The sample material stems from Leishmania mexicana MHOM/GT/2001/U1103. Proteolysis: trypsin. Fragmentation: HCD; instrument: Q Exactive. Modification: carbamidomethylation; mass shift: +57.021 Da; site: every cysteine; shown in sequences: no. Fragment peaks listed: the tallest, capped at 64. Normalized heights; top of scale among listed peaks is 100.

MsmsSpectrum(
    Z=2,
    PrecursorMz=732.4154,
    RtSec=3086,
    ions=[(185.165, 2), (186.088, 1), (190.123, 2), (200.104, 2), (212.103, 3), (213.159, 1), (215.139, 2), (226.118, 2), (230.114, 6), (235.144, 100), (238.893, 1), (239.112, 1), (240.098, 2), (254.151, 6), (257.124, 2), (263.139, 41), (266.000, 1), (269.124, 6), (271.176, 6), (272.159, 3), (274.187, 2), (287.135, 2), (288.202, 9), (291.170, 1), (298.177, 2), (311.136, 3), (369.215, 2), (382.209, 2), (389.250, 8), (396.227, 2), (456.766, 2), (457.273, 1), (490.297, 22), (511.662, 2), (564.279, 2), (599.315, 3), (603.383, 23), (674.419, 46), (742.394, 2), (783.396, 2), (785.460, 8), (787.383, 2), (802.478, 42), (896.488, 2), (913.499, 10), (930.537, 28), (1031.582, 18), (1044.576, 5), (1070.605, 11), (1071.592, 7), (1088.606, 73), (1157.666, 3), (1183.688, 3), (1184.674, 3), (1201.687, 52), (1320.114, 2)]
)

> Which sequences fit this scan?
- YVLGTQQALTTLR	99%

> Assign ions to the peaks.
185.165	internal-VL-CO
200.104	internal-QA
212.103	internal-TQ-H2O
213.159	internal-VL
215.139	internal-LT
230.114	internal-TQ
235.144	a2
254.151	internal-LGT-H2O
257.124	internal-QQ
263.139	b2
269.124	internal-GTQ-H2O
271.176	y2-NH3
272.159	internal-LGT
287.135	internal-GTQ
288.202	y2
389.250	y3
456.766	y8-H2O^2
490.297	y4
603.383	y5
674.419	y6
802.478	y7
930.537	y8
1031.582	y9
1088.606	y10
1183.688	y11-H2O
1201.687	y11